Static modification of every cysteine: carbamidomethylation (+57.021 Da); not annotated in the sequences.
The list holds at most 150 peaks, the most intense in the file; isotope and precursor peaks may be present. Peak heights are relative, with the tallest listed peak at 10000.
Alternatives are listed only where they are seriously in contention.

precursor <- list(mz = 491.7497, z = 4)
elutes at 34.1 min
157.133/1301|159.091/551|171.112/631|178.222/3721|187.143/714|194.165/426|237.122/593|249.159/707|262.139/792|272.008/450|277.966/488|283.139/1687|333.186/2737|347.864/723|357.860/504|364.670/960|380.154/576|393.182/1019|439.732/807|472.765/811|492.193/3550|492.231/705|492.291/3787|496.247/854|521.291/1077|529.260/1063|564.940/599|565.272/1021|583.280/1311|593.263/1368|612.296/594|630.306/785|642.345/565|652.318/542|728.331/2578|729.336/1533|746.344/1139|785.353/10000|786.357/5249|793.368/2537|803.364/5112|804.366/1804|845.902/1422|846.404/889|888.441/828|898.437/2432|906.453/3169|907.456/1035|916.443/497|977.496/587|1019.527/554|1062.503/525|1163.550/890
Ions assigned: y7-H2O at 785.353; y7-H2O 13C at 786.357; y7 at 803.364; y3 at 333.186; y6-H2O at 728.331; y8-H2O at 898.437; y7 13C at 804.366; y5-H2O 2+ at 283.139; y6-H2O 13C at 729.336; y15-H2O 2+ at 845.902; y5 at 583.280; y6 at 746.344; y5-H2O at 565.272; y7-H2O 2+ at 393.182; y6-H2O 2+ at 364.670; y15-H2O 2+ 13C at 846.404; y4 at 496.247; internal LG at 171.112; y8 at 916.443
Candidate peptides: {"AALGDDKLTYLGYSYGTR": "very likely"}
Formula: C88H134N22O29; Theoretical neutral mass: 1962.9687 Da; Precursor error: +0.5 ppm; Intensity explained: 53%; Backbone bonds with an ion: 6 of 17; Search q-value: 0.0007; Protein match: Tripeptidyl-peptidase B Serine peptidase MEROPS family S33 (MSMEI_4195, I7G4U3); Observed mass: 1962.970 Da; Residues the ladder does not order: A1-Y10, G16-R18

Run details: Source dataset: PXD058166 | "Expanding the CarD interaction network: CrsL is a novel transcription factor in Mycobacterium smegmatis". Sample origin: Mycolicibacterium smegmatis. Proteins were cut into peptides with trypsin. Spectra were acquired by HCD fragmentation; the instrument was Orbitrap Fusion Lumos.